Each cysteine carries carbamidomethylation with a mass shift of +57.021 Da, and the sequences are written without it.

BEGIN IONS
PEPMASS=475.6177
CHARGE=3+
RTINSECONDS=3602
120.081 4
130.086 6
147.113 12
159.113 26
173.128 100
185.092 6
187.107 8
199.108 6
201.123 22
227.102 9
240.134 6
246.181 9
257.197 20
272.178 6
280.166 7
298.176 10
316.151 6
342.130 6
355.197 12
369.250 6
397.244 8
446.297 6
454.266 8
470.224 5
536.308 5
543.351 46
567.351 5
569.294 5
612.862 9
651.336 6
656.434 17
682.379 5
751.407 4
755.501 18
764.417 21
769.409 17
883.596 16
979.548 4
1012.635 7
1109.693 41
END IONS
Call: SLDPEKVLPSLVK
Assignment confidence: 0.99
Elemental formula: C65H113N15O20 | Theoretical neutral mass: 1423.8286 Da | Intensity explained: 80% | Bond coverage: 10 of 12 | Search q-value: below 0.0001 | Taxon: Sordaria macrospora | Neutral mass: 1423.831 Da | Stretches of unproven order: S1-L2, S10-L11
Peak labels:
130.09 y1-NH3
147.11 y1
173.13 a2
185.09 internal PS
199.11 internal PE-CO
201.12 b2
227.10 internal PE
246.18 y2
272.18 y5(2+)
280.17 internal LPS-H2O
298.18 internal LPS
316.15 b3
342.13 internal DPE
355.20 internal PEK
369.25 y7-H2O(2+)
397.24 internal VLPS
446.30 y4
454.27 internal PEKV
470.22 internal DPEK
543.35 y5
567.35 internal PEKVL
612.86 y11(2+)
656.43 y6
755.50 y7
769.41 b7
883.60 y8
979.55 b9
1012.64 y9
1109.69 y10

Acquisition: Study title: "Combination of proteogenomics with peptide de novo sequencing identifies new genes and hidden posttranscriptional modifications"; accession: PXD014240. Sampled organism(s): Sordaria macrospora. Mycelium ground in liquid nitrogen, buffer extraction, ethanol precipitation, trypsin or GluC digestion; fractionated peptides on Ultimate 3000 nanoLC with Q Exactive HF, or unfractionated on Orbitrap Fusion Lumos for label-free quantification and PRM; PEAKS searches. Sample details: strain: R19027 (wild type); genotype: wild type; genome: PRJNA391581; material: mycelium; time: 7 days; medium: BMM liquid medium; method: trypsin digestion, pH 8. Proteolysis: trypsin.